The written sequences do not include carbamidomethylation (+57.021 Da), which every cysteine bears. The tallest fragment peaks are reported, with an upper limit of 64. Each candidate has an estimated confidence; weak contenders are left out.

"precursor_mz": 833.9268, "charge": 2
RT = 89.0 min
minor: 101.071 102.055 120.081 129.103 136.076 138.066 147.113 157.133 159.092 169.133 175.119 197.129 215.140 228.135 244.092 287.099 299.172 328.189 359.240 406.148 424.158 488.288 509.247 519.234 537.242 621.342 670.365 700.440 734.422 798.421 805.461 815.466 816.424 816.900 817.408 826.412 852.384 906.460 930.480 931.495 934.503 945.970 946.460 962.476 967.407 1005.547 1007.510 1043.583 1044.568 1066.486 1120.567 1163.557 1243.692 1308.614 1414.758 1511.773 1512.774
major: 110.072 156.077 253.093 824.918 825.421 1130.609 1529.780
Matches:
  HN[Deamidated]GNISLDDVIEIAR, very high
Elemental formula: C70H115N21O26; Mass error: +4.1 ppm; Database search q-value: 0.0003; Precursor neutral mass: 1665.839 Da; Stretches of unproven order: G3-N4, I13-A14
Fragment ions: 102.055: imm. E | 110.072: imm. H | 175.119: y1+ | 228.135: internal-NI | 253.093: b2+ | 287.099: internal-N[Deamidated]GN | 328.189: internal-DVI | 359.240: y3+ | 406.148: b4-H2O+ | 424.158: b4+ | 488.288: y4+ | 509.247: a5+ | 519.234: b5-H2O+ | 537.242: b5+ | 670.365: y12-H2O++ | 700.440: y6+ | 815.466: y7+ | 824.918: parent-H2O++ | 825.421: parent-NH3++ | 852.384: b8+ | 930.480: y8+ | 967.407: b9+ | 1043.583: y9+ | 1066.486: b10+ | 1130.609: y10+ | 1243.692: y11+ | 1308.614: b12+ | 1414.758: y13+ | 1511.773: y14-H2O+ | 1512.774: y14-NH3+ | 1529.780: y14+

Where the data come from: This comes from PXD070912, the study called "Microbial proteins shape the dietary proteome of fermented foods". The sample: material: tempeh; extract: SDS lysate, S-Trap tryptic peptides. The sample was digested using trypsin. Fragmentation by HCD; spectra measured on Orbitrap Exploris 480.